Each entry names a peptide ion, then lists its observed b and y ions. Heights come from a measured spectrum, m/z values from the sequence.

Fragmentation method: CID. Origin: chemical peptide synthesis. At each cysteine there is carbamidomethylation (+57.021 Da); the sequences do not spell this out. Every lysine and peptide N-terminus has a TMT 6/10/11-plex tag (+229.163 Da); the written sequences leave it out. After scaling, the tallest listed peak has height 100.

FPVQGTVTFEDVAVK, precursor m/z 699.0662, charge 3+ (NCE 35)
376.276	43	y1
377.239	13	b1
474.291	2	b2
475.344	41	y2
546.381	25	y3
569.321	1	y8++
573.360	5	b3
618.855	1	y9++
645.450	4	y4
669.379	3	y10++
760.477	4	y5
761.919	5	y12++
811.454	100	y13++
859.488	4	b6
889.519	4	y6
958.556	10	b7
1059.604	2	b8
1206.672	1	b9
1450.742	1	b11

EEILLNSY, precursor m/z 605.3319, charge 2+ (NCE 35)
182.081	5	y1
269.113	31	y2
359.213	5	b1
383.156	40	y3
488.255	19	b2
496.240	24	y4
714.424	60	b4
722.408	2	y6
827.508	100	b5
851.451	5	y7
941.551	71	b6
1028.583	12	b7

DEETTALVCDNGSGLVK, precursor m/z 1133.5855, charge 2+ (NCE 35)
345.197	4	b1
376.276	15	y1
474.240	5	b2
475.344	7	y2
588.428	2	y3
603.282	7	b3
645.450	6	y4
704.330	6	b4
732.482	4	y5
781.924	1	y13++
789.503	12	y6
805.378	13	b5
832.448	5	y14++
876.415	31	b6
903.546	100	y7
961.491	7	y16++
989.499	44	b7
1018.573	26	y8
1088.567	56	b8
1178.604	38	y9
1248.598	15	b9
1277.672	25	y10
1363.625	75	b10
1390.756	16	y11
1461.793	12	y12
1477.668	9	b11
1534.689	2	b12
1562.841	4	y13
1621.721	5	b13
1663.889	4	y14
1678.743	1	b14
1791.827	3	b15
1792.931	4	y15
1890.895	11	b16
1921.974	4	y16

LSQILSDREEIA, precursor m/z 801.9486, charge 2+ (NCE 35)
343.254	11	b1
430.286	6	b2
558.345	22	b3
571.840	13	b8++
617.325	43	y5
636.361	10	b9++
671.429	24	b4
700.883	100	b10++
732.352	4	y6
757.425	46	b11++
784.513	24	b5
819.384	10	y7
871.545	8	b6
932.468	17	y8
986.572	45	b7
1045.552	10	y9
1173.611	5	y10
1260.643	27	y11
1400.758	1	b10

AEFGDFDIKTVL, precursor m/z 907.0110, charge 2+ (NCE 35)
301.207	6	b1
430.250	23	b2
577.318	11	b3
634.340	6	b4
689.476	20	y4
741.406	50	b9++
749.367	88	b5
791.930	60	b10++
802.560	80	y5
841.464	82	b11++
896.435	4	b6
917.587	6	y6
1011.462	100	b7
1064.655	64	y7
1124.546	15	b8
1179.682	6	y8
1236.704	19	y9
1383.772	25	y10
1512.815	10	y11

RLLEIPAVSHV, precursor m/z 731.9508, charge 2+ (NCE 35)
255.145	15	y2
342.177	20	y3
361.713	3	y7++
386.271	6	b1
426.235	8	y8++
427.787	3	b5++
441.246	6	y4
476.313	4	b6++
482.777	1	y9++
499.355	4	b2
512.283	18	y5
539.319	4	y10++
561.366	25	b8++
604.882	34	b9++
609.336	52	y6
612.439	8	b3
673.411	100	b10++
722.420	39	y7
741.482	40	b4
851.462	3	y8
854.566	66	b5
951.619	2	b6
964.546	2	y9
1022.656	16	b7
1077.630	4	y10
1121.724	60	b8
1208.756	52	b9

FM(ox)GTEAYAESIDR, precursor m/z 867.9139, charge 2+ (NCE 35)
490.262	100	y4
853.405	100	y7
924.442	100	y8
1211.554	50	y11
1245.566	50	b9
1560.709	100	b12

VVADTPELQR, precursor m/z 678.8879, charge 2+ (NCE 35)
329.239	16	b1
416.262	15	y3
428.307	11	b2
429.719	2	y7++
499.344	7	b3
545.304	1	y4
614.371	100	b4
642.357	8	y5
715.419	13	b5
743.405	94	y6
858.432	8	y7
929.469	13	y8
941.514	20	b7
1028.537	25	y9
1054.598	5	b8
1182.657	5	b9

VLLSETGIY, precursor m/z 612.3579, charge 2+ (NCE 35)
453.234	4	y4
555.407	67	b3
582.277	4	y5
771.481	8	b5
872.529	8	b6
929.551	100	b7
1042.635	17	b8

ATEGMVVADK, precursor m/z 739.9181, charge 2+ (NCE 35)
301.207	9	b1
376.276	88	y1
402.255	8	b2
474.773	23	y7++
491.303	13	y2
531.298	26	b3
562.340	27	y3
588.319	12	b4
661.408	36	y4
719.360	32	b5
760.477	17	y5
818.428	41	b6
891.517	7	y6
917.496	34	b7
948.539	38	y7
988.534	18	b8
1077.581	11	y8
1103.560	100	b9
1178.629	21	y9